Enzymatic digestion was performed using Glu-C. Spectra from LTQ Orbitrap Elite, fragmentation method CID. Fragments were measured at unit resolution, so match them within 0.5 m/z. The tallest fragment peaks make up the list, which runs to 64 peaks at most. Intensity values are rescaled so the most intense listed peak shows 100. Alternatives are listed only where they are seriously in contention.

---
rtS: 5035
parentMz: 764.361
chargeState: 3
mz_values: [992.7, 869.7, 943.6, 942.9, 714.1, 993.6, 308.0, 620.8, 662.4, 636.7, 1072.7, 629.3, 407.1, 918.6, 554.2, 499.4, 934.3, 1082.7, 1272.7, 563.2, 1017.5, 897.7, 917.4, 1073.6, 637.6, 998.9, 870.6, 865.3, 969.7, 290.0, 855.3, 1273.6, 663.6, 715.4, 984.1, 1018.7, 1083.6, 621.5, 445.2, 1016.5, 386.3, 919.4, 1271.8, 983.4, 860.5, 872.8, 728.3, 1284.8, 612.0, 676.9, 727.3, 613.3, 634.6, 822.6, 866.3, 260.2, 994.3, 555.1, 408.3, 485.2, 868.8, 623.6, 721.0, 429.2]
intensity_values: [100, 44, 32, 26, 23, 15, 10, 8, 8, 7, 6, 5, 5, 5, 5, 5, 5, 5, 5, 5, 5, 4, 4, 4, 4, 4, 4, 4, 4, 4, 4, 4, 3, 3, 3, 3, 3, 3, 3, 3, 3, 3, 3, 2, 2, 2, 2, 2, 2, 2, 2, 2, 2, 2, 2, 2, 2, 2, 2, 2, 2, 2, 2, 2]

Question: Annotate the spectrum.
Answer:
y2 +C(cam)E 308.0
y3 +V 407.1
y4 +F 554.2
b4 386.3
b6 +IN 613.3
b10++ 563.2
b11++ +D 620.8
b13++ +GE 714.1
b16++ +TPL 869.7
b17++ +F 942.9
b18++ +V 992.7
b19++ +C(cam) 1072.7
y3 13C 408.3
y4 13C 555.1

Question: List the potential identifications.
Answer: RGGDINIRDQDGETPLFVC(cam)E
Estimated confidence: very strong

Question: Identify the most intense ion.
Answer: That peak, m/z 992.7, is b18++: the first 18 residues (RGGDINIRDQDGETPLFV), charge 2+.

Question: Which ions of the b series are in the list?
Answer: b4, b6, b10, b11, b13, b16, b17, b18 and b19.

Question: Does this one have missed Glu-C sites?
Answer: 1 missed: after E13.